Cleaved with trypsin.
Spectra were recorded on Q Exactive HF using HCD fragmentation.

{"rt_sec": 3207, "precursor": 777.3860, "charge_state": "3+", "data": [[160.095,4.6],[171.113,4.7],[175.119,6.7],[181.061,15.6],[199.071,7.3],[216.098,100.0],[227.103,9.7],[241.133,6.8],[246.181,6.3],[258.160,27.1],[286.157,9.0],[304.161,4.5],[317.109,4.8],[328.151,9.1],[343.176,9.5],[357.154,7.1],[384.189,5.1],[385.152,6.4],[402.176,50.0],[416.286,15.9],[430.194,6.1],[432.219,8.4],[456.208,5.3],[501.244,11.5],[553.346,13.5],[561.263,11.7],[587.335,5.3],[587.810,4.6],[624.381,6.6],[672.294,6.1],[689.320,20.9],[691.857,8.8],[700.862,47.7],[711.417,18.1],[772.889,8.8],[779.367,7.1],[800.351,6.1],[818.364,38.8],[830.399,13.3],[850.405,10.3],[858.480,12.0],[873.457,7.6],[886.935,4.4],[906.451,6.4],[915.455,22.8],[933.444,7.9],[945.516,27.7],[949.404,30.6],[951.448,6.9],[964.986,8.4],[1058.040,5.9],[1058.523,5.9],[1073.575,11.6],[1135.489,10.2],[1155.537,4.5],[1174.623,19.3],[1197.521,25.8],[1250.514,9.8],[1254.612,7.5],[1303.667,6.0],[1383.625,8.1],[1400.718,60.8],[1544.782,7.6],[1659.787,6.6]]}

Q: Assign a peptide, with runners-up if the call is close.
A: SQWVGIDGSPETQSFSAHGLVK - confident, 99%

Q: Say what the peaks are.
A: 199.07 b2-NH3+ | 216.10 b2+ | 227.10 int. PE | 246.18 y2+ | 258.16 int. WV-CO | 286.16 int. WV | 328.15 int. PET | 343.18 int. WVG | 385.15 b3-NH3+ | 402.18 b3+ | 416.29 y4+ | 456.21 int. PETQ | 501.24 b4+ | 553.35 y5+ | 587.81 y11++ | 624.38 y6+ | 691.86 y13-H2O++ | 700.86 y13++ | 711.42 y7+ | 772.89 y15++ | 830.40 y16++ | 858.48 y8+ | 886.94 y17++ | 906.45 y18-H2O++ | 915.46 y18++ | 945.52 y9+ | 964.99 y19++ | 1058.04 y20++ | 1073.58 y10+ | 1174.62 y11+ | 1303.67 y12+ | 1400.72 y13+ | 1544.78 y15+ | 1659.79 y16+
Another precursor seems to contribute: IGEVHDGAATMDWMEQEQER, charge 3, m/z 778.00; its peaks: 171.11 b2+ | 175.12 y1+ | 304.16 y2+ | 432.22 y3+ | 561.26 y4+ | 689.32 y5+ | 779.37 b8+ | 818.36 y6+ | 850.41 b9+ | 949.40 y7+ | 951.45 b10+ | 1135.49 y8+ | 1197.52 b12+ | 1250.51 y9+